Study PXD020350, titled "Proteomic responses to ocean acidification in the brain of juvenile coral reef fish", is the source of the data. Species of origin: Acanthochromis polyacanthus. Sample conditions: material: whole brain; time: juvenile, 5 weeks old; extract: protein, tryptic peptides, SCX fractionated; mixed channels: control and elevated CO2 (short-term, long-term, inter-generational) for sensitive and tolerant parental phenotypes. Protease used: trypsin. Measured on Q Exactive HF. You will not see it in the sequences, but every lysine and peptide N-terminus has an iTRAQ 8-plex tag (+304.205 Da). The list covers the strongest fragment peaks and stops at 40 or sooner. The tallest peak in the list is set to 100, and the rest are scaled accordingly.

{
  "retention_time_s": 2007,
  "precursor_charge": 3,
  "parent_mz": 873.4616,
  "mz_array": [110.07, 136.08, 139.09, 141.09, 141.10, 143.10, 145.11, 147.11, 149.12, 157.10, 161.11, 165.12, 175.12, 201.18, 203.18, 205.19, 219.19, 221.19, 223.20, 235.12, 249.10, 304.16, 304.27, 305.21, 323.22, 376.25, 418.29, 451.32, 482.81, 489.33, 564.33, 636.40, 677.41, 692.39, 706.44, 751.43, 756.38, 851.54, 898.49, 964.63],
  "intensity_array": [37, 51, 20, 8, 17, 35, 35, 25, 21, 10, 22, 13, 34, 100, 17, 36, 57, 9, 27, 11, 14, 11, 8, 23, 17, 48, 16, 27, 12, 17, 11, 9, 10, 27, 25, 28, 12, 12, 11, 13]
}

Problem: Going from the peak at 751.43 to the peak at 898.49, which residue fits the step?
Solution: Gap: 147.06 | Match: phenylalanine (F) | Residue mass: 147.07

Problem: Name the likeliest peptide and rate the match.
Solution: ALFDFPGNDEEDLPFRK
Reliability: 0.99

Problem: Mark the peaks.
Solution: tag ion (305.21), b1 (376.25), y1 (451.32), y5^2 (482.81), b2 (489.33), b3 (636.40), b4 (751.43), y4 (851.54), b5 (898.49)

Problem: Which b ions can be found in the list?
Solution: b1, b2, b3, b4 and b5.